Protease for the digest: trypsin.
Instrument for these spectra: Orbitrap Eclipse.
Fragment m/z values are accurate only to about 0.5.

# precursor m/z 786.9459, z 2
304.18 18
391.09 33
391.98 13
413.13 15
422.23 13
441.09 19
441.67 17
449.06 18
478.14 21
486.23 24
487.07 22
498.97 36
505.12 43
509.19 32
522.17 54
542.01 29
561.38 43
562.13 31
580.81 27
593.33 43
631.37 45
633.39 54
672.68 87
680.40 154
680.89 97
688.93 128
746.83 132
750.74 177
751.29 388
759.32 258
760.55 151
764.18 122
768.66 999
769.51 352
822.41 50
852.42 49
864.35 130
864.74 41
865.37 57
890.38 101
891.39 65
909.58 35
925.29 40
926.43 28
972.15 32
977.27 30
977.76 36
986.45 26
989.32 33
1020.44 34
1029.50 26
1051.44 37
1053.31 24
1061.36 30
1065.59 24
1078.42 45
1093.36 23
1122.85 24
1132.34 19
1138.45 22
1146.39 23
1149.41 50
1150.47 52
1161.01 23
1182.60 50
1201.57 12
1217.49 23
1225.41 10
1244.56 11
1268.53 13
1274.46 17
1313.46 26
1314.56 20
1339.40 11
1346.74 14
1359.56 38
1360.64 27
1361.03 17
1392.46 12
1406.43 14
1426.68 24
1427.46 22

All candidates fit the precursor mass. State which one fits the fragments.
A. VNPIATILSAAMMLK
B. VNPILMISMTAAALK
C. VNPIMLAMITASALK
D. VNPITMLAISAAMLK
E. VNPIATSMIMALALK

A

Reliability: secure
Peak assignments:
391.09: y(3)
522.17: y(4)
593.33: y(5)
751.29: y(7)
864.35: y(8)
1078.42: y(10)
680.40: y(13)++
822.41: b(8)
909.58: b(9)
1051.44: b(11)
1182.60: b(12)
1313.46: b(13)
1426.68: b(14)
505.12: y(4)-NH3
478.14: b(5)-NH3
1314.56: b(13) M+1